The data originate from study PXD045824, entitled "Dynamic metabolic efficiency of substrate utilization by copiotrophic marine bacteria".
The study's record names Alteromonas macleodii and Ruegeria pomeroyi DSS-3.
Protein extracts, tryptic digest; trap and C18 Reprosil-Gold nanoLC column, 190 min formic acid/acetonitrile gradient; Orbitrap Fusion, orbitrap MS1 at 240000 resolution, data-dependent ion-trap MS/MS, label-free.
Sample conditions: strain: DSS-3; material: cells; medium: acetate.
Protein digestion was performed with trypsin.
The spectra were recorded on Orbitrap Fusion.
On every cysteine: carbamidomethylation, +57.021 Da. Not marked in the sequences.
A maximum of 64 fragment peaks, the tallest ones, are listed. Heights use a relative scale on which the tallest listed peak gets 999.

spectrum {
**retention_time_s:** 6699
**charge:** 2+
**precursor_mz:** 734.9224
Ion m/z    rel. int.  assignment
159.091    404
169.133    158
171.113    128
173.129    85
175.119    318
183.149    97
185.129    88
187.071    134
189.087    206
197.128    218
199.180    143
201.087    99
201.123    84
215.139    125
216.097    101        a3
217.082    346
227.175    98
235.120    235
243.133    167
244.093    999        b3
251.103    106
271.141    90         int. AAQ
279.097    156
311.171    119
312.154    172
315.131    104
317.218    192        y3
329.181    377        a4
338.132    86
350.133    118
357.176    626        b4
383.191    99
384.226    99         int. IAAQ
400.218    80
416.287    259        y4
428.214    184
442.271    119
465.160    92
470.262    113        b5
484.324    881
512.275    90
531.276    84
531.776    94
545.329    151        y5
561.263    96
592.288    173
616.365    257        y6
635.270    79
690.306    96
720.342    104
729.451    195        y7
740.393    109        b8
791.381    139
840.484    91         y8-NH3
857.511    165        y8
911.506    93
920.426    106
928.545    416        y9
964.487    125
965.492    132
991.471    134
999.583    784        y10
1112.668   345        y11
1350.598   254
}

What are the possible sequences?
GGEIIAAQLAEVGIK, 99%